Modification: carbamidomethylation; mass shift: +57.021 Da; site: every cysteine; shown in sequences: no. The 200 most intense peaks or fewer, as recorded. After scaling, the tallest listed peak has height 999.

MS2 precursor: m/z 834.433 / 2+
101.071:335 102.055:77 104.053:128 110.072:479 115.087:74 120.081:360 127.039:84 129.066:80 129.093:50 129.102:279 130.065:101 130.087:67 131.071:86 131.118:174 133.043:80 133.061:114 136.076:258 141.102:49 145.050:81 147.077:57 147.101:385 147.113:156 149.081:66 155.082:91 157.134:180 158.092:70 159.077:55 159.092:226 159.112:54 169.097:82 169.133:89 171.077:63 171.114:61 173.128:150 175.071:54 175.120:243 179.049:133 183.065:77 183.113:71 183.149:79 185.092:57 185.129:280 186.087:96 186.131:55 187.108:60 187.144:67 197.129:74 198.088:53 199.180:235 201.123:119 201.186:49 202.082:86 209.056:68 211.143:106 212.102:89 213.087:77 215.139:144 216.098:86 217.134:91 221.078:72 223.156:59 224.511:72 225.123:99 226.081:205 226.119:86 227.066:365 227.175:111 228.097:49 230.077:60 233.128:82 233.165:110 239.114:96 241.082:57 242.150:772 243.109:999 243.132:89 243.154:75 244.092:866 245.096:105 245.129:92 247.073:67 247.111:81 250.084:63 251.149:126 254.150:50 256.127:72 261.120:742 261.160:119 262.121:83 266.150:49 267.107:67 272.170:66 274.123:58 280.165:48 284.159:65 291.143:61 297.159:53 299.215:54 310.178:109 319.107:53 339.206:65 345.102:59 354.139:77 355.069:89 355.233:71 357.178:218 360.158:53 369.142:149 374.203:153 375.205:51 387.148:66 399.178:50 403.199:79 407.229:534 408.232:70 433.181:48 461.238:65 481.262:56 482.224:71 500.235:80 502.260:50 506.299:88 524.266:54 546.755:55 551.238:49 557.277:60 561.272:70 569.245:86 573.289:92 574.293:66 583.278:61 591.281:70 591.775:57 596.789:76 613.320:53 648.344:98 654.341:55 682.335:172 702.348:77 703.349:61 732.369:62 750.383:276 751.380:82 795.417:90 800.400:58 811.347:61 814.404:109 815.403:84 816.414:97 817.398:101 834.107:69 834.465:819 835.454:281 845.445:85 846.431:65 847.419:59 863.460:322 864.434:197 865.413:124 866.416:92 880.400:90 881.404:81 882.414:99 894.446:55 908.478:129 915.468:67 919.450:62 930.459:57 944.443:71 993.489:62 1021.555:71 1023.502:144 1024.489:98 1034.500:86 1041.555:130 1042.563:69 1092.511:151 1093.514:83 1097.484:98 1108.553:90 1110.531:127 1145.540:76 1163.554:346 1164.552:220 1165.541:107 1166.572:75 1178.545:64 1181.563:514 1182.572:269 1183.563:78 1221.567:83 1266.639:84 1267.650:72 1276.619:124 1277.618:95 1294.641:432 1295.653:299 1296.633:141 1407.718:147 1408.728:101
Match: EEQLLHLCSAIIQN (fairly high, 90%)
Theoretical neutral mass: 1666.8349 Da | Bonds covered: 11 of 13 | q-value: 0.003 | Protein: Flagellar associated protein (CHLRE_12g536600v5, A0A2K3D574) | Peptide ends: one end was not made by the enzyme | Order not fixed by the main ion series: E1-Q3
Peak labels: 133.06 [y1] | 261.12 [y2] | 374.20 [y3] | 387.15 [b3] | 500.24 [b4] | 613.32 [b5] | 750.38 [b6] | 863.46 [b7] | 1023.50 [b8] | 1110.53 [b9] | 1181.56 [b10] | 591.28 [b10++] | 1294.64 [b11] | 1407.72 [b12] | 243.11 [y2-H2O] | 244.09 [y2-NH3] | 357.18 [y3-NH3] | 241.08 [b2-H2O] | 369.14 [b3-H2O] | 482.22 [b4-H2O] | 732.37 [b6-H2O] | 845.45 [b7-H2O] | 846.43 [b7-NH3] | 1092.51 [b9-H2O] | 546.76 [b9-H2O++] | 1163.55 [b10-H2O] | 1276.62 [b11-H2O] | 102.06 [a1] | 319.11 [int. CSA] | 355.23 [int. QLL] | 524.27 [int. LHLC] | 101.07 [Q immonium] | 110.07 [H immonium] | 133.04 [C(cam) immonium] | 245.10 [y2-NH3 13C] | 262.12 [y2 13C] | 375.21 [y3 13C] | 1093.51 [b9-H2O 13C] | 1164.55 [b10-H2O 13C] | 1182.57 [b10 13C] | 1277.62 [b11-H2O 13C] | 1295.65 [b11 13C] | 1408.73 [b12 13C]

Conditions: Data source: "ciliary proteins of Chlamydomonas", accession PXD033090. Species sampled: Chlamydomonas reinhardtii. Recorded for this sample: strain: 21gr (CC-1690, mt+); genotype: wild type; material: cilia. Proteolysis was carried out with trypsin. The instrument in this experiment was Q Exactive HF; ions were fragmented by HCD.